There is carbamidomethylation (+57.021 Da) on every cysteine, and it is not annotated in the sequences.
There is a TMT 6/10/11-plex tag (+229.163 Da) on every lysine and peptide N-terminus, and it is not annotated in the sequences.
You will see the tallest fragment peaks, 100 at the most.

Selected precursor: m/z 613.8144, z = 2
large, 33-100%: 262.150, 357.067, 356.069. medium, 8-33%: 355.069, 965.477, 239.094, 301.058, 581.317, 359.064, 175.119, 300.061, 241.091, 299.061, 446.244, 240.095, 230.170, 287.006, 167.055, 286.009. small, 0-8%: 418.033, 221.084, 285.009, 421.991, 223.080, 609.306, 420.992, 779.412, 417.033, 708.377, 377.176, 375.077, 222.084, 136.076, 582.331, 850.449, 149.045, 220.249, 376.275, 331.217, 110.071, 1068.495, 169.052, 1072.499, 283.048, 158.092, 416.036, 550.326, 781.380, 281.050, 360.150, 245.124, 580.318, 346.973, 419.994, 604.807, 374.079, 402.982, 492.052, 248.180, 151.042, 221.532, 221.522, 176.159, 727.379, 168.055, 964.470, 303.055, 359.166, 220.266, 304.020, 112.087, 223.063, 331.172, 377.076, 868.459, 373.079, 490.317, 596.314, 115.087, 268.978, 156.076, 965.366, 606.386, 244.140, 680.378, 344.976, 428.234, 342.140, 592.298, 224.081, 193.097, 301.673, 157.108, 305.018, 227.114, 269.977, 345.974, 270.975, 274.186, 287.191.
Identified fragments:
175.119	y1 +R
262.150	y2 +S
377.176	y3 +N(+0.98)
781.380	y7
331.217	b1 +T
446.244	b2 +D
609.306	b3 +Y
708.377	b4 +V
779.412	b5 +A
850.449	b6 +A
965.477	b7 +N(+0.98)
157.108	y1-H2O
158.092	y1-NH3
244.140	y2-H2O
245.124	y2-NH3
359.166	y3-H2O
360.150	y3-NH3
428.234	b2-H2O
581.317	a3
680.378	a4
604.807	prec-H2O++
112.087	imm. R-NH3
136.076	imm. Y
230.170	cleaved tag
Candidates:
  TDYVAAN(+0.98)SR	99%
PTMs: deamidation on N7
Molecular formula: C49[13C]4H84N13[15N]O19
Bonds covered: 8 of 8
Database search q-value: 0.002
Precursor neutral mass: 1225.614 Da
Residues the ladder does not order: none

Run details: The biological source of the sample is Oceanidesulfovibrio marinus. Experimental condition: run type: fraction series; strain: CS1; material: cells. Proteins were proteolysed with trypsin. The peptide ions were fragmented by HCD; the mass spectrometer was Q Exactive Plus.